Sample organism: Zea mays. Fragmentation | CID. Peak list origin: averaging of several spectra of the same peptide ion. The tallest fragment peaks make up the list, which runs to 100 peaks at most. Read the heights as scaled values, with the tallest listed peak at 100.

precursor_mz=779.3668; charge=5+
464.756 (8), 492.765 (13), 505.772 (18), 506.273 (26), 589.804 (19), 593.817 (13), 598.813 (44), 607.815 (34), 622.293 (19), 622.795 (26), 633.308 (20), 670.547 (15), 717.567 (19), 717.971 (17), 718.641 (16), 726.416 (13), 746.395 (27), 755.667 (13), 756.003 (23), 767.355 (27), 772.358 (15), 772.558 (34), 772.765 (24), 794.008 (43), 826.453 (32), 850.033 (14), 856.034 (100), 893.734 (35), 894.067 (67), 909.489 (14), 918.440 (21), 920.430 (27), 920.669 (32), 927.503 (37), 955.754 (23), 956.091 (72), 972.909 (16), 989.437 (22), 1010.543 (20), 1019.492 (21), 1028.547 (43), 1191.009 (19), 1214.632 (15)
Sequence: [Acetyl]-TIAKGPDTTTWIWN[Deamidated]LHADAHDFDSHTGDLEEISR
Probability correct: 0.80
Alternative assignments: TIAK[Acetyl]GPDTTTWIWN[Deamidated]LHADAHDFDSHTGDLEEISR 0.10
The doubt is over which residue is modified.
Peak annotations for the first candidate: y5 (633.308); y6 (746.395); y8 (918.440); y9 (1019.492); y11++ (622.293); y19+++ (717.971); y20+++ (755.667); y21+++ (794.008); y22+++ (856.034); y23+++ (893.734); y24+++ (955.754); y25+++ (989.437); y11++ isotope (622.795); y20+++ isotope (756.003); y23+++ isotope (894.067); y24+++ isotope (956.091)